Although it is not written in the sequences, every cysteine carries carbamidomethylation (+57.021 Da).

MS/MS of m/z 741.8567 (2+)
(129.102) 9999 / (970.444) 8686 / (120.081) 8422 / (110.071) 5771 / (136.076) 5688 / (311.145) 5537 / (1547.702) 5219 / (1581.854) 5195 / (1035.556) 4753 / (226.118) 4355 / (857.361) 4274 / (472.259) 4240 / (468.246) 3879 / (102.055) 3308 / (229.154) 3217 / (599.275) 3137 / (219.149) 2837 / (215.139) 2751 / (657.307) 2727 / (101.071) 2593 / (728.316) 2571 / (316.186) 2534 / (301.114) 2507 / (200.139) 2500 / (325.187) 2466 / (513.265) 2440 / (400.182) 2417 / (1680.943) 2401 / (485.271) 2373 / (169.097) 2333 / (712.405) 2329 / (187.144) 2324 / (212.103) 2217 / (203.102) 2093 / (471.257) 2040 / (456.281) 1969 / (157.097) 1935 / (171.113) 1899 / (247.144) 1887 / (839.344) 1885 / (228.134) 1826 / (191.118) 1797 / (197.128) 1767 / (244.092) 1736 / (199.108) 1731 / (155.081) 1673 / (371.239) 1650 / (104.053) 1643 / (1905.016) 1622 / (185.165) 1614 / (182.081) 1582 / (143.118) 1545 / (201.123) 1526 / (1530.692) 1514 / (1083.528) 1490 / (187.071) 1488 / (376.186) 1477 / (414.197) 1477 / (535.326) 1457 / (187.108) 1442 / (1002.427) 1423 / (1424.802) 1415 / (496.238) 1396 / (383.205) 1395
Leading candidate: VGENILEESENLH
How sure: secure, 99%
Mods: none
Precursor error: -0.6 ppm
Organism: Mus musculus
Precursor neutral mass: 1481.699 Da
What each peak is: a(2) at 129.102; y(8) at 970.444; imm(H) at 110.071; y(7) at 857.361; imm(E) at 102.055; y(5) at 599.275; y(6) at 728.316; int GEN at 301.114; b(5) at 513.265; b(4) at 400.182; a(5) at 485.271; b(2) at 157.097; y(7)-H2O at 839.344; y(9) at 1083.528; int GENI at 414.197; b(5)-NH3 at 496.238; y(3) at 383.205

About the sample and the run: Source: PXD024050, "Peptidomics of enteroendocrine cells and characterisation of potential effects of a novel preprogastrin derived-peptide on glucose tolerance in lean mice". Organism: Mus musculus. FACS-sorted cells or tissue homogenised in 6 M guanidine HCl, 80% acetonitrile precipitation, HLB µElution SPE, reduction and alkylation; nano-flow LC-MS/MS on Q Exactive Plus, data-dependent acquisition, PEAKS identification. These peptides were analyzed without prior protease digestion.